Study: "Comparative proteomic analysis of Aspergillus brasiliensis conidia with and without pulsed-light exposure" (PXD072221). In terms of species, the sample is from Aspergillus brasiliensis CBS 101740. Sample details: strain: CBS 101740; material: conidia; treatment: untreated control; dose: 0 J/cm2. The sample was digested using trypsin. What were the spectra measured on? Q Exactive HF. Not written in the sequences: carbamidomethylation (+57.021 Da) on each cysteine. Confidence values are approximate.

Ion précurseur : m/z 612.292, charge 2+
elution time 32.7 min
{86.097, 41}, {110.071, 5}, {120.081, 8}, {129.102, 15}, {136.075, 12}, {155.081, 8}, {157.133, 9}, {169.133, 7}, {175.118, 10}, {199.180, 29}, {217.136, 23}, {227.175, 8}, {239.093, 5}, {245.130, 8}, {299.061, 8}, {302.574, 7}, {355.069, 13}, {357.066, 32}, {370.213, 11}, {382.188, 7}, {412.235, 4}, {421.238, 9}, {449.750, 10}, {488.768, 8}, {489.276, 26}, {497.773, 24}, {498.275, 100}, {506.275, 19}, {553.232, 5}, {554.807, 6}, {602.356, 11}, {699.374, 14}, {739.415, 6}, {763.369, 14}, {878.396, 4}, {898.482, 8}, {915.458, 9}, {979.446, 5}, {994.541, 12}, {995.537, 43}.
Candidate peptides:
#1 IMTDPISGM(+15.99)SR [99%]
Molecular formula: C49H86N14O18S2
Share of listed intensity explained: 22%
Cleavages seen: 5 of 10
Source protein: RRM domain-containing protein (ASPBRDRAFT_137633, A0A1L9U4K3)
Position in protein: 193-203
Protein's organism: Aspergillus brasiliensis
Neutral mass: 1222.569 Da
Fragment ions:
86.10 Imm-L/I
175.12 y1
217.14 a2
245.13 b2
382.19 y7 2+
553.23 y5
699.37 y7-CH4SO
763.37 y7
878.40 y8
979.45 y9